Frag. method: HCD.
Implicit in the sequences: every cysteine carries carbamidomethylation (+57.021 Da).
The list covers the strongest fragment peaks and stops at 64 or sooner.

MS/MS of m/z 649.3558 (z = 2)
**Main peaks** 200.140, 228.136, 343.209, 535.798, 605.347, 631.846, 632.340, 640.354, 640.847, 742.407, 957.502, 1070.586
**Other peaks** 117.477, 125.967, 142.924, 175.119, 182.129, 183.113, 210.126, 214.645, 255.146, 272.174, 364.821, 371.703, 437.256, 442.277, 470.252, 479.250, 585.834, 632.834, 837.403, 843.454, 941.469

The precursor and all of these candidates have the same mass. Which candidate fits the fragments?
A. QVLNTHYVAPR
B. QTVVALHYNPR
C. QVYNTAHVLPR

QVLNTHYVAPR, labeled A. b and y ions matched to peaks: 13 for A, 2 for B and 5 for C.

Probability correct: 0.99
Peak identities:
640.847,prec-17^2
640.354,prec-18^2
1070.586,y9
200.140,a2
605.347,y5
343.209,y3
957.502,y8
228.136,b2
535.798,y9^2
742.407,y6
272.174,y2
843.454,y7
442.277,y4
479.250,y8^2
371.703,y6^2
210.126,b2-18
255.146,y2-17
437.256,b4-18
175.119,y1
470.252,y8-18^2